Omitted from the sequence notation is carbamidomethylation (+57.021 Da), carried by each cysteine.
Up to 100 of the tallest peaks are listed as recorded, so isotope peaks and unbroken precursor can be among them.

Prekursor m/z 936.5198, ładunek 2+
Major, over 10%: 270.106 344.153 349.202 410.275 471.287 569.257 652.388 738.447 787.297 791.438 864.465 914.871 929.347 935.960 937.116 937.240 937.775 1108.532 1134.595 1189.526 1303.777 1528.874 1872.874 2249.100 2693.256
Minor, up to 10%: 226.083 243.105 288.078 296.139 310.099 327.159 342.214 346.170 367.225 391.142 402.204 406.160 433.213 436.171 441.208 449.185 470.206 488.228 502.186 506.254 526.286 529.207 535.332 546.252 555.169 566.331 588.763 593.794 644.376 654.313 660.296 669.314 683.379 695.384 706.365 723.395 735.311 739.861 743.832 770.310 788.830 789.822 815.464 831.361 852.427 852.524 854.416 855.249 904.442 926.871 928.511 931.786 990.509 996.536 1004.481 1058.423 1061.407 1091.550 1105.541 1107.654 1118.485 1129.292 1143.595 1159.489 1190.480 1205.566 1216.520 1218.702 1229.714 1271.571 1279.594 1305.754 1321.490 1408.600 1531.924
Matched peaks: 471.287 -> y5 | 738.447 -> y8 | 1107.654 -> y11 | 1303.777 -> y13 | 652.388 -> y13++ | 1528.874 -> y15 | 815.464 -> y16++ | 243.105 -> b2 | 344.153 -> b3 | 441.208 -> b4 | 569.257 -> b5 | 1134.595 -> b10 | 226.083 -> b2-NH3 | 1004.481 -> b9-NH3 | 566.331 -> int(PVQQL)
Top hit: NQTPQPVQQLPVAGLPGK
Probability correct: 0.90
Close rivals: n/a
Mods: none | Calculated monoisotopic mass: 1871.0265 Da | Share of listed intensity explained: 24% | Backbone bonds with an ion: 7 of 17 | Residues whose order the peaks leave open: N1-Q2, P6-V7, Q8-L10, P11-A13, G14-K18

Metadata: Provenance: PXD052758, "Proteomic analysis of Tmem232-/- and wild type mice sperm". The sample is from Mus musculus. Experimental condition: material: sperm from caudal epididymis; time: 8 weeks old; multiplexed genotypes: Tmem232 knockout and wild type. Proteolysis: trypsin. The instrument in this experiment was timsTOF Pro. Fragment peaks have been charge-reduced to 1+ wherever their charge could be determined.